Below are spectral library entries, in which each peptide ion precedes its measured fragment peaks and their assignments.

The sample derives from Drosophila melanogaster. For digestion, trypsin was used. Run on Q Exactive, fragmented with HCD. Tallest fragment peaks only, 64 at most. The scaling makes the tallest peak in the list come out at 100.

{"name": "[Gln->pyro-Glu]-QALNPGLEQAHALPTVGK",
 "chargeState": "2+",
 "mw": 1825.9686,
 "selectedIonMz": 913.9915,
 "ms2": [[101.071, 13, "Imm-Q"], [110.072, 23, "Imm-H"], [120.081, 19], [129.102, 45, "y1-H2O"], [130.086, 18, "y1-NH3"], [136.076, 29], [147.113, 27, "y1"], [155.081, 17, "a2"], [159.113, 33], [169.097, 11], [175.119, 23], [181.096, 12, "int PT-H2O"], [183.113, 14], [186.123, 17, "y2-H2O"], [187.108, 29, "y2-NH3"], [199.107, 11, "int PT"], [204.134, 72, "y2"], [212.103, 13, "int NP"], [217.082, 15], [228.134, 45, "int LN"], [240.170, 12], [246.156, 89], [256.129, 14], [268.165, 28, "a3"], [296.160, 26, "b3"], [303.203, 29, "y3"], [319.162, 19], [330.166, 18], [365.182, 42], [382.209, 12, "a4"], [385.173, 19], [397.209, 28, "int PGLE"], [403.181, 15], [404.249, 11, "y4"], [410.203, 38, "b4"], [430.232, 14], [483.293, 15, "y5-H2O"], [501.303, 100, "y5"], [507.258, 10, "b5"], [525.267, 14, "int PGLEQ"], [547.250, 13, "b6-NH3"], [549.291, 11], [564.278, 24, "b6"], [596.299, 14, "int PGLEQA"], [614.387, 18, "y6"], [650.328, 15], [685.423, 15, "y7"], [696.363, 11], [709.394, 65, "y14(2+)"], [733.370, 13], [804.397, 27], [805.411, 10], [822.483, 25, "y8"], [873.486, 13], [893.521, 12, "y9"], [917.483, 48], [1142.562, 15, "b11"], [1143.537, 10], [1150.631, 18, "y11"], [1213.599, 22, "b12"], [1215.634, 11], [1326.675, 15, "b13"], [1327.694, 14], [1417.785, 22, "y14"]]}
Confidence: confident

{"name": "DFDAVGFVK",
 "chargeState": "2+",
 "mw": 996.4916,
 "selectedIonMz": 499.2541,
 "ms2": [[102.055, 5], [110.072, 13], [114.092, 3], [120.081, 64, "Imm-F"], [129.102, 18, "y1-H2O"], [130.065, 6], [130.086, 11, "y1-NH3"], [136.076, 47], [143.117, 4, "int AV-CO"], [147.113, 17, "y1"], [159.076, 3, "int DA-CO"], [159.093, 4], [159.113, 28], [166.086, 6], [171.112, 4, "int AV"], [172.075, 4], [173.128, 3], [175.086, 15], [175.119, 10], [177.102, 12, "int GF-CO"], [183.149, 4], [185.092, 5], [187.071, 5, "int DA"], [187.108, 8], [187.143, 4], [190.086, 5], [197.129, 3], [199.181, 10], [201.123, 7], [205.097, 8, "int GF"], [213.087, 3], [215.139, 8], [217.098, 7], [221.091, 5], [223.107, 10], [227.175, 3], [234.145, 3], [235.107, 100, "a2"], [243.133, 7], [245.092, 4, "b2-H2O"], [246.181, 14, "y2"], [249.159, 49], [263.102, 14, "b2"], [277.154, 9], [286.140, 4, "int DAV"], [304.165, 8, "int VGF"], [342.128, 4], [343.162, 8, "int DAVG"], [378.129, 9, "b3"], [386.172, 4], [388.186, 3], [393.251, 4, "y3"], [396.155, 4], [450.271, 17, "y4"], [462.234, 4], [490.229, 7], [543.360, 5], [549.339, 9, "y5"], [620.377, 10, "y6"], [656.444, 5], [735.403, 19, "y7"], [768.367, 4], [769.373, 12], [882.468, 4, "y8"]]}
Confidence: confident

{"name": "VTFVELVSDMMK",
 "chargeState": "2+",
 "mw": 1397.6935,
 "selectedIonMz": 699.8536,
 "ms2": [[101.071, 9], [102.055, 4, "Imm-E"], [104.053, 9, "Imm-M"], [110.071, 14], [120.081, 100, "Imm-F"], [128.107, 9], [129.066, 15], [129.102, 28, "y1-H2O"], [130.086, 11, "y1-NH3"], [132.081, 9], [132.102, 4], [133.086, 5], [136.076, 28], [143.082, 5], [147.113, 16, "y1"], [159.078, 3], [159.092, 9], [173.128, 25, "a2"], [175.119, 10], [183.113, 14, "b2-H2O"], [183.149, 5], [184.074, 3], [185.165, 5], [187.087, 4], [197.129, 4], [201.123, 24, "b2"], [202.082, 4], [211.144, 4], [215.139, 3, "int EL-CO"], [219.149, 25, "int FV-CO"], [221.129, 13, "int TF-CO"], [226.118, 3], [229.119, 9, "int VE"], [234.145, 3], [239.094, 3], [240.097, 3], [242.149, 4], [243.135, 10, "int EL"], [247.144, 10, "int FV"], [249.124, 17, "int TF"], [260.140, 16], [278.153, 4, "y2"], [288.133, 5], [302.135, 4, "int VSD"], [330.182, 35, "b3-H2O"], [334.105, 4, "int SDM"], [342.203, 5, "int VEL"], [348.193, 10, "b3"], [376.187, 4, "int FVE"], [409.195, 10, "y3"], [477.237, 4, "int TFVE"], [524.220, 4, "y4"], [539.334, 5], [584.316, 4], [611.252, 14, "y5"], [681.404, 16], [710.321, 15, "y6"], [823.398, 15, "y7"], [934.441, 9, "y8-H2O"], [952.448, 28, "y8"], [954.462, 5], [1050.506, 3], [1051.512, 17, "y9"], [1198.590, 5, "y10"]]}
Confidence: confident

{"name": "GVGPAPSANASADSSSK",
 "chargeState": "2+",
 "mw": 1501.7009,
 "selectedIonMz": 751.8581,
 "ms2": [[101.072, 9], [115.087, 6], [126.055, 4], [127.087, 16, "int GP-CO"], [129.103, 17, "a2"], [141.102, 9, "int PA-CO"], [147.113, 6, "y1"], [155.082, 32, "int GP"], [157.097, 15, "b2"], [169.097, 11, "int PA"], [171.076, 4], [172.108, 14], [185.093, 7, "int PS"], [198.124, 7], [208.108, 4], [209.128, 4], [214.119, 6, "b3"], [226.119, 27, "int GPA"], [234.145, 7, "y2"], [238.119, 4, "int APS-H2O"], [256.129, 5, "int APS"], [280.165, 4], [283.142, 12], [299.136, 9], [317.146, 7], [321.178, 5, "y3"], [336.204, 4], [337.185, 5], [354.214, 39, "a5"], [364.198, 11, "b5-H2O"], [370.173, 6, "int PSAN"], [382.210, 18, "b5"], [388.183, 6], [408.210, 16, "y4"], [441.209, 5, "int PSANA"], [493.750, 7], [510.281, 17], [523.237, 9, "y5"], [552.251, 5, "y12-H2O(2+)"], [552.749, 6, "y12-NH3(2+)"], [558.807, 25], [561.258, 91, "y12(2+)"], [570.326, 4], [594.272, 9, "y6"], [596.774, 6, "y13(2+)"], [645.304, 7, "y14(2+)"], [667.378, 22], [673.813, 11, "y15(2+)"], [681.306, 20, "y7"], [714.308, 9], [742.853, 7, "precursor-H2O(2+)"], [866.385, 18, "y9"], [889.439, 5], [922.499, 9], [937.421, 15, "y10"], [986.494, 12], [1019.551, 10], [1024.456, 21, "y11"], [1103.500, 10, "y12-H2O"], [1116.606, 23], [1121.509, 100, "y12"], [1192.543, 13, "y13"], [1289.609, 4, "y14"], [1346.603, 4]]}
Confidence: confident